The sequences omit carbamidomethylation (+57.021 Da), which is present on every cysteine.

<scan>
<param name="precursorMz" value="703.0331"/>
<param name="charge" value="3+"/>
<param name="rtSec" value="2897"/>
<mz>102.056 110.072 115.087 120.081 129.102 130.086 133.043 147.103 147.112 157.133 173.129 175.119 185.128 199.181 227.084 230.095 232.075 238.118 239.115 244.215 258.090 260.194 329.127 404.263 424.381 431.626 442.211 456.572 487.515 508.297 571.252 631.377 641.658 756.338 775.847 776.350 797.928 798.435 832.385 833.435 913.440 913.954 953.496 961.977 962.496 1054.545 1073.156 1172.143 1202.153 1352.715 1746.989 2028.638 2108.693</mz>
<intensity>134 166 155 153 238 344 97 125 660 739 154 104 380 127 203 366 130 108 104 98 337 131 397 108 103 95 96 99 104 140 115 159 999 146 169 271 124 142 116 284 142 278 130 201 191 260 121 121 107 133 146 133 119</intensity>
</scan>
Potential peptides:
- IAPCALENAITNHEAELIK (0.90)
Mods: only the fixed ones | Monoisotopic mass: 2106.0779 Da | Error: -0.2 ppm | Backbone bonds with an ion: 8 of 18 | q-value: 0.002 | Cleavage: one end was not made by the enzyme
Ion assignments: 102.056 -> Imm-E, 110.072 -> Imm-H, 129.102 -> y1-H2O, 130.086 -> y1-NH3, 133.043 -> Imm-C(cam), 147.112 -> y1, 157.133 -> a2, 185.128 -> b2, 260.194 -> y2, 329.127 -> int(APC), 442.211 -> b4, 571.252 -> int(PCALE), 641.658 -> y17+++, 797.928 -> y14++, 798.435 -> y14++ isotope, 833.435 -> y15++, 953.496 -> y8, 961.977 -> y17++, 1054.545 -> y9, 1352.715 -> y12

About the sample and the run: The proteins had been digested by trypsin. Which instrument and fragmentation? Q Exactive HF and HCD.